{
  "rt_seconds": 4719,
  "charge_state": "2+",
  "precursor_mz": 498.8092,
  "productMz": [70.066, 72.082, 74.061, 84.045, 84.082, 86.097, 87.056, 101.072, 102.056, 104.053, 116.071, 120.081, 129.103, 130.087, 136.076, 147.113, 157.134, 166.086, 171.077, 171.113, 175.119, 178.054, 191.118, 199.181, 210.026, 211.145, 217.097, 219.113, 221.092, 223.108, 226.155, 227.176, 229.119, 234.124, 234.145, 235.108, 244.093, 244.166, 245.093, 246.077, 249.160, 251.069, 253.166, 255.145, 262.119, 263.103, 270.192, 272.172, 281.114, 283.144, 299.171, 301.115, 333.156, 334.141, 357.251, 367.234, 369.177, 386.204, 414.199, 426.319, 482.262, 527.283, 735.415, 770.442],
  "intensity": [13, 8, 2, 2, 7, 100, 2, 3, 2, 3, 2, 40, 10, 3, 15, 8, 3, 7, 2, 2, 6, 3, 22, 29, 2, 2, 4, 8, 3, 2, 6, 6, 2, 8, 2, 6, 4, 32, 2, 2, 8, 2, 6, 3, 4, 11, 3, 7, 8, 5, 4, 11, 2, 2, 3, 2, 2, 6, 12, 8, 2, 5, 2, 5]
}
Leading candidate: LLDQGLIPK (confidence 98%)
Molecular formula: C46H81N11O13
Intensity explained: 53%
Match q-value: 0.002
Precursor neutral mass: 995.604 Da
Peaks accounted for:
147.113,y1 +K
244.166,y2 +P
357.251,y3 +I
770.442,y7
227.176,b2 +LL
527.283,b5 +DQG
129.103,y1-H2O
130.087,y1-NH3
226.155,y2-H2O
199.181,a2
171.113,int. GL
211.145,int. IP
229.119,int. LD
244.093,int. DQ
299.171,int. QGL
301.115,int. DQG
414.199,int. LDQG
70.066,immonium P
84.045,immonium Q-NH3
84.082,immonium K-NH3
86.097,immonium L/I
101.072,immonium Q

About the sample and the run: Sample conditions: organism: Montipora capitata; material: coral tissue and skeletal matrix. Peptides were produced with trypsin as the protease. Fragment spectra were generated by HCD and measured on Q Exactive.